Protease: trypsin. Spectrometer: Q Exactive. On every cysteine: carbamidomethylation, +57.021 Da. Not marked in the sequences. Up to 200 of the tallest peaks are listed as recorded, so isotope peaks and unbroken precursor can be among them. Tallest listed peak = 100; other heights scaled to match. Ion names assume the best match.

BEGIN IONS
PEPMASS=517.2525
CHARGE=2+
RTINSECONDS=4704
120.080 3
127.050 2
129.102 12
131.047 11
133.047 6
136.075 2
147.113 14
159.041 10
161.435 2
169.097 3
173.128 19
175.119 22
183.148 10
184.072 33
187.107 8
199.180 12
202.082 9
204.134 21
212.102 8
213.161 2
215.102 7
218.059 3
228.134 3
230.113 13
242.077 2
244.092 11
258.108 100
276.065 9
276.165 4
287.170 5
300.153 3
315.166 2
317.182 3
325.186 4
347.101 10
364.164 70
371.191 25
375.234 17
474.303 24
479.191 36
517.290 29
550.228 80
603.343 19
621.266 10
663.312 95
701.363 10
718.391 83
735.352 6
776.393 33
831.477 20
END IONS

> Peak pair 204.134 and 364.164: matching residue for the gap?
That is a gap of 160.030, so it matches cysteine (C) with carbamidomethylation (residue mass 160.031).

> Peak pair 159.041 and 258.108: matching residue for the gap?
Observed difference: 99.067. Matching residue: valine (V). Residue mass: 99.068.

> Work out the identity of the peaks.
129.102 = y1-H2O, 131.047 = a1, 147.113 = y1, 159.041 = b1, 187.107 = y2-NH3, 204.134 = y2, 213.161 = internal-VI, 218.059 = internal-CG, 230.113 = a2, 258.108 = b2, 276.065 = internal-DC, 300.153 = internal-IAD, 347.101 = internal-ADC, 364.164 = y3, 371.191 = b3, 479.191 = y4, 550.228 = y5, 663.312 = y6, 776.393 = y7

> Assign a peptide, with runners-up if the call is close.
[+43.0058]-DVIIADCGK, probability 90%

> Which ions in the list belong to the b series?
b1, b2 and b3.

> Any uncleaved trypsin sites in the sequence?
No missed cleavages.

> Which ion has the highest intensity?
The ion b2 gives the peak at m/z 258.108; it corresponds to the first 2 residues (DV), charge 1+.

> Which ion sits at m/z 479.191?
At m/z 479.191: y4, corresponding to the last 4 residues (DCGK), charge 1+.